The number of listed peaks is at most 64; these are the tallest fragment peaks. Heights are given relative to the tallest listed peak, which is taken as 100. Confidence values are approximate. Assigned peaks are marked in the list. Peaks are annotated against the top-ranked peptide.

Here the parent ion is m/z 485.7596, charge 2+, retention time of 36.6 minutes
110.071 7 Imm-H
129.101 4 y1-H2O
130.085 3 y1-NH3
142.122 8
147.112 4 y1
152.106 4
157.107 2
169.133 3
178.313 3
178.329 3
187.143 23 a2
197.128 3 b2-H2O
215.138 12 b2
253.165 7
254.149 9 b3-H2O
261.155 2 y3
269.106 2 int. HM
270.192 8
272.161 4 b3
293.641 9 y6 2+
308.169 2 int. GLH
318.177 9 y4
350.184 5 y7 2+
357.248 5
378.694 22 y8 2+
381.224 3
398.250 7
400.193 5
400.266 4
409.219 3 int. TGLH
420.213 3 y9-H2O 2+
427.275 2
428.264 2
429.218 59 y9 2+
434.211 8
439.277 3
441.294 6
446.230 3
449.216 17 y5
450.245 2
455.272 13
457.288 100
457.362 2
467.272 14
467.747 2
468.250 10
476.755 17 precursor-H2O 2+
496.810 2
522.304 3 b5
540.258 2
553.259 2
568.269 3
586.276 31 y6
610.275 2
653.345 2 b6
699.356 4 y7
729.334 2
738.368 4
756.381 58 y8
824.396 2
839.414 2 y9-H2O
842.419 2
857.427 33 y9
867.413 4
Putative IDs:
#1 LTGLHMGGGK [almost certain, 99%]
Mods: none | Matched intensity: 58% | Backbone bonds with an ion: 8 of 9 | Precursor neutral mass: 969.505 Da | Peptide ends: one end was not made by the enzyme | Order taken from the database: none

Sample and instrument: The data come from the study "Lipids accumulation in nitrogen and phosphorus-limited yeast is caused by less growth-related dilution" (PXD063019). Species in the dataset: Yarrowia lipolytica and Rhodotorula toruloides. Sample details: strain: IFO0880; material: cells; method: label-free data-dependent acquisition, Orbitrap Fusion Lumos. The protease used was trypsin. The peptide ions were fragmented by HCD.